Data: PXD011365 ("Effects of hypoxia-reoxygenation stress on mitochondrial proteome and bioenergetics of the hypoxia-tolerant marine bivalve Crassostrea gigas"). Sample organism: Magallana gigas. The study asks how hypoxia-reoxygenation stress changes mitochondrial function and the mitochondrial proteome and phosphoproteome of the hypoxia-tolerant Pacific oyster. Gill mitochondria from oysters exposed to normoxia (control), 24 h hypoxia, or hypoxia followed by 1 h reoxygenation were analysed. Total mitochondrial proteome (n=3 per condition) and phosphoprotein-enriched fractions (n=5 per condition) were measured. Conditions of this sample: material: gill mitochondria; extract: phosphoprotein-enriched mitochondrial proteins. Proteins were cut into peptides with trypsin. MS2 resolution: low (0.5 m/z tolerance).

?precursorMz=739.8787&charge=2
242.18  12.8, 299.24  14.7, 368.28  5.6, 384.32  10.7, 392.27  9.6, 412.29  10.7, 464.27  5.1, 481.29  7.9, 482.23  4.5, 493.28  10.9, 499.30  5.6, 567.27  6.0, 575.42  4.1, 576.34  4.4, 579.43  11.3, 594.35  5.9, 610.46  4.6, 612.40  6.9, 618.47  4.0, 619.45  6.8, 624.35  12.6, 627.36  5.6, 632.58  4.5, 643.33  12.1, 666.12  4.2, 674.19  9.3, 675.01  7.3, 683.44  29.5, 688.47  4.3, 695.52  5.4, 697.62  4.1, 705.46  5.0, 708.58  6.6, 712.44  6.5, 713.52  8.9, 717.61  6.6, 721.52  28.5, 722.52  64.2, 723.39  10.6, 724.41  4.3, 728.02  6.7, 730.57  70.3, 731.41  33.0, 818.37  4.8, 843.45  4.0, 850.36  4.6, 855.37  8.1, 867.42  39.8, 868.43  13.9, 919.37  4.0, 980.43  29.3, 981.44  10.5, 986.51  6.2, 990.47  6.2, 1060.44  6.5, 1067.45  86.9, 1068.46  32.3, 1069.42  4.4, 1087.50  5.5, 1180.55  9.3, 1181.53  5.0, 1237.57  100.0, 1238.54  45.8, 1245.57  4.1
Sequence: IQGLSLQDMTSASK
P(correct): 99%
Modified residues: none; Monoisotopic mass: 1477.7446 Da; Error: -1.2 ppm; Explained intensity: 74%; Measured neutral mass: 1477.743 Da
Peak annotations: 1237.57 y12, 1067.45 y10, 730.57 parent-H2O^2, 722.52 b7-H2O, 1238.54 y12 iso1, 867.42 y8, 1068.46 y10 iso1, 683.44 y13^2, 980.43 y9, 299.24 b3, 868.43 y8 iso1, 242.18 b2, 624.35 y6, 493.28 y5, 384.32 a4, 412.29 b4, 981.44 y9 iso1, 392.27 y4, 1180.55 y11, 855.37 b8, 481.29 b5-H2O, 612.40 b6, 619.45 y12^2, 712.44 a7, 986.51 b9, 594.35 b6-H2O, 499.30 b5, 1087.50 b10, 1181.53 y11 iso1, 850.36 y8-NH3, 1245.57 b12